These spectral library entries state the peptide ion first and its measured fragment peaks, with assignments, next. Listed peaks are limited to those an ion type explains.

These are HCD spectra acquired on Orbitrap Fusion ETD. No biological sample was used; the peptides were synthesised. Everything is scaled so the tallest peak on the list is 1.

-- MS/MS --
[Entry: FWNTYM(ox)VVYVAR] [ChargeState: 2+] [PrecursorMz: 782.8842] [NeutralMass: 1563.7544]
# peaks
(120.081,0.701) [imm F]
(136.076,0.627) [imm Y]
(159.092,0.400) [imm W]
(175.119,0.831) [y1]
(246.155,0.294) [y2]
(306.159,0.913) [a2]
(334.154,1.000) [b2]
(508.287,0.616) [y4]
(607.349,0.381) [y5]
(706.428,0.468) [y6]
(750.888,0.765) [p-64^2]
(773.884,0.729) [p-18^2]
(774.373,0.853) [p-17^2]
(789.460,0.458) [y7-64]
(853.468,0.683) [y7]
(952.523,0.529) [y8-64]
(999.507,0.156) [y8-17]
(1016.531,0.730) [y8]
(1053.566,0.428) [y9-64]
(1117.575,0.725) [y9]
(1167.608,0.894) [y10-64]
(1231.613,0.926) [y10]
Confidence in the match: very high

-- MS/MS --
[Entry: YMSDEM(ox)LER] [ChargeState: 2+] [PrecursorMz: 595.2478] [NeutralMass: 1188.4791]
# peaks
(104.053,0.038) [imm M]
(136.076,0.414) [imm Y]
(175.119,0.077) [y1]
(191.084,0.011) [internal-MS-28]
(203.067,0.013) [internal-SD]
(219.084,0.014) [internal-MS]
(267.116,0.839) [a2]
(295.111,0.150) [b2]
(304.161,0.037) [y2]
(382.142,0.020) [b3]
(417.246,0.039) [y3]
(439.191,0.010) [y7-18^2]
(448.197,0.011) [y7^2]
(479.151,0.012) [internal-SDEM(ox)]
(500.283,0.033) [y4-64]
(504.710,0.020) [y8-18^2]
(513.714,0.026) [y8^2]
(564.282,0.062) [y4]
(629.324,0.073) [y5-64]
(675.315,0.014) [y5-18]
(693.325,0.120) [y5]
(744.353,0.062) [y6-64]
(808.352,0.122) [y6]
(831.384,0.588) [y7-64]
(877.371,0.045) [y7-18]
(895.383,1.000) [y7]
(962.425,0.096) [y8-64]
(1008.408,0.027) [y8-18]
(1026.423,0.171) [y8]
Confidence in the match: very high

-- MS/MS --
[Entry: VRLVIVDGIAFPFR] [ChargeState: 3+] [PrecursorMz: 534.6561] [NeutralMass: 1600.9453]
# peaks
(120.081,0.193) [b2-17^2]
(143.118,0.051) [internal-GI-28]
(171.112,0.013) [internal-GI]
(175.119,0.085) [y1]
(185.128,0.012) [internal-IA]
(185.165,0.079) [internal-LV-28]
(191.117,0.074) [internal-AF-28]
(210.124,0.098) [y3^2]
(213.160,0.047) [internal-LV]
(215.102,0.031) [internal-VD]
(217.133,0.027) [internal-FP-28]
(219.111,0.030) [internal-AF]
(245.128,0.014) [internal-FP]
(272.124,0.028) [internal-VDG]
(283.657,0.060) [y4^2]
(322.186,0.026) [y2]
(340.744,0.016) [b6^2]
(398.256,0.016) [b7^2]
(402.213,0.070) [y3-17]
(419.240,0.457) [y3]
(426.769,0.034) [b8^2]
(440.333,0.012) [a4]
(468.330,0.110) [b4]
(549.281,0.013) [y4-17]
(553.420,0.043) [a5]
(566.309,0.493) [y4]
(581.414,0.369) [b5]
(637.346,1.000) [y5]
(652.488,0.030) [a6]
(680.484,0.148) [b6]
(750.429,0.049) [y6]
(795.508,0.111) [b7]
(807.452,0.110) [y7]
(852.531,0.780) [b8]
(922.475,0.115) [y8]
(937.628,0.049) [a9]
(965.616,0.096) [b9]
(1018.642,0.014) [b10-18]
(1036.650,0.075) [b10]
Confidence in the match: very high